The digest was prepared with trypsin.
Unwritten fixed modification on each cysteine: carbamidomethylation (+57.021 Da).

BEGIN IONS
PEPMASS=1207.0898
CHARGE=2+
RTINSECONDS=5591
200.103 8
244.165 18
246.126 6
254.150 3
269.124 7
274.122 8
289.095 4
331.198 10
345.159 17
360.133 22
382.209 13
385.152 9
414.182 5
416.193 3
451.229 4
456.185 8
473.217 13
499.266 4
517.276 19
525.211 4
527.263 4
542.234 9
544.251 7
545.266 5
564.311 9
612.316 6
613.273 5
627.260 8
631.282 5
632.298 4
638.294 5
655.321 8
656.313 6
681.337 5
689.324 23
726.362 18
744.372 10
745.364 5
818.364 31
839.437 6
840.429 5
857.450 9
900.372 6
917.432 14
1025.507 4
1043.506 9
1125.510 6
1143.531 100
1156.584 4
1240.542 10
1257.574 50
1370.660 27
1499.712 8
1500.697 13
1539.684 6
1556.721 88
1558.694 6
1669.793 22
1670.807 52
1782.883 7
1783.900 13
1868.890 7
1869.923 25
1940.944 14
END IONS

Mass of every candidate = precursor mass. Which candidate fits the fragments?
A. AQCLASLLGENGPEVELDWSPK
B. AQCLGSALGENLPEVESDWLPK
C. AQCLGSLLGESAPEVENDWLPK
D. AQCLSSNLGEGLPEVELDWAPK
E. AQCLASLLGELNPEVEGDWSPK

Answer: E (AQCLASLLGELNPEVEGDWSPK).

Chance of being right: 0.99
Annotation: 1143.531 (y10); 1556.721 (y14); 1257.574 (y11); 818.364 (y7); 1370.660 (y12); 1869.923 (y17); 689.324 (y6); 1669.793 (y15); 360.133 (b3); 517.276 (y4); 726.362 (b7-H2O); 244.165 (y2); 345.159 (int CLA); 1940.944 (y18); 917.432 (y8); 1783.900 (y16 isotope); 473.217 (b4); 744.372 (b7); 1240.542 (y11-NH3); 331.198 (y3); 857.450 (b8); 1043.506 (b10); 456.185 (b4-NH3); 1499.712 (y13); 200.103 (b2); 274.122 (int CL); 627.260 (int PEVEGD); 1782.883 (y16); 544.251 (b5); 246.126 (int CL-CO); 839.437 (b8-H2O); 1539.684 (y14-NH3); 1125.510 (y10-H2O); 613.273 (b6-H2O); 631.282 (b6); 840.429 (b8-NH3); 499.266 (y4-H2O); 632.298 (y5); 1156.584 (b11); 289.095 (int QC); 1025.507 (b10-H2O)